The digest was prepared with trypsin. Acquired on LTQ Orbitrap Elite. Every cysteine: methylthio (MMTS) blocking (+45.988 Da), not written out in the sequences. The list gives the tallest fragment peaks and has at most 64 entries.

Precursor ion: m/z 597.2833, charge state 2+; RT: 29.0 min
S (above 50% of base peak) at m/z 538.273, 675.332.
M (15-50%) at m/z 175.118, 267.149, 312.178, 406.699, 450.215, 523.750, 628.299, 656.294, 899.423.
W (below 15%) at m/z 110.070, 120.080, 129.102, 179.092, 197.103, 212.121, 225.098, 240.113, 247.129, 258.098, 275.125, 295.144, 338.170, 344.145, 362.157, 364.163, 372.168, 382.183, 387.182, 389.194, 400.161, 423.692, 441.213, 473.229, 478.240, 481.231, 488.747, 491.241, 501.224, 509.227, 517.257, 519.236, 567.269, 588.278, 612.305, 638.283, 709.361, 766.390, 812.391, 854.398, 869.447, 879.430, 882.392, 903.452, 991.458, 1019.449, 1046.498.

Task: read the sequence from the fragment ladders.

The precursor ion at m/z 597.2833 carries charge 2+, so its neutral mass is 1192.552 Da.

y series from the C-terminal end, starting value H2O + H+ (19.018):
y1 175.118: +156.100 = R
y2 312.178: +137.060 = H
y4 538.273: +226.095 = a gap that could be E + P
y5 675.332: +137.059 = H
y6 812.391: +137.059 = H
y7 899.423: +87.032 = S
y8 1046.498: +147.075 = F
From: last y ion; to: whole peptide (MH+); difference: 147.06 = F

b series, N-terminal end first, starting from the mass of a proton (1.007):
b2 295.144: +294.137 = possibly F + F
b4 519.236: +224.092 = a gap that could be H + S
b5 656.294: +137.058 = H
b7 882.392: +226.098 = a gap that could be E + P
b8 1019.449: +137.057 = H
Delta (MH+ - H2O - last b): 156.10 = R

Partial sequence: FFSHH[226.098 Da]HR.

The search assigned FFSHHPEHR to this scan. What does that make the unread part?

The gap of 226.098 is PE, calculated 226.095.
Total: 1192.553 Da calculated, 1192.552 Da from the precursor.

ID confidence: 99%
Ion assignments: 538.273 y4 | 675.332 y5 | 450.215 y7++ | 312.178 y2 | 628.299 a5 | 656.294 b5 | 406.699 y6++ | 899.423 y7 | 523.750 y8++ | 267.149 a2 | 175.118 y1 | 519.236 b4 | 588.278 precursor-H2O++ | 110.070 imm. H | 338.170 y5++ | 120.080 imm. F | 491.241 a4 | 812.391 y6 | 501.224 b4-H2O | 882.392 b7 | 225.098 int SH | 295.144 b2 | 197.103 int SH-CO | 362.157 int SHH | 275.125 int HH | 1019.449 b8 | 344.145 int SHH-H2O | 638.283 b5-H2O | 364.163 b3-H2O | 509.227 int FSHH | 372.168 int FSH | 991.458 a8 | 1046.498 y8 | 247.129 int HH-CO | 854.398 a7